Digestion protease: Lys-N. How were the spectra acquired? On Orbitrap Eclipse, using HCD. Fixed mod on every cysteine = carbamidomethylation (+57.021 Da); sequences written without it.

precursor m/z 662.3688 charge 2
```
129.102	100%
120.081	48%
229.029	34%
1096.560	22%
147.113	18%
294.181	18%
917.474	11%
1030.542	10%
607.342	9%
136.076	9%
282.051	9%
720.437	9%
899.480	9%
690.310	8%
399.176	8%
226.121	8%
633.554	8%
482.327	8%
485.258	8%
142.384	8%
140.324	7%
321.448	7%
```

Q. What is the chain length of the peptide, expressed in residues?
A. 11 amino acid residues.

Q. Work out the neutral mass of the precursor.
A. (m/z − 1.00728) × 2 = 1322.723 Da.

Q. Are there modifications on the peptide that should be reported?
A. Nope.

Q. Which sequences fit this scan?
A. KVNDFLAEIFK
Confidence: 99%

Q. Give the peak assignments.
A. 120.081 is immonium F, 129.102 is y1-H2O, 147.113 is y1, 294.181 is y2, 607.342 is y5, 720.437 is y6, 917.474 is b8, 1030.542 is b9, 1096.560 is y9

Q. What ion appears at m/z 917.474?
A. m/z 917.474 is assigned as b8, that is, the first 8 residues (KVNDFLAE), charge 1+.

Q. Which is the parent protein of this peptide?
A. Cytoskeleton-associated protein 5 (CKAP5, Q14008), residues 1828 to 1838.

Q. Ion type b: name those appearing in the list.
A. b8 and b9.

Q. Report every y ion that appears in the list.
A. y1, y2, y5, y6 and y9.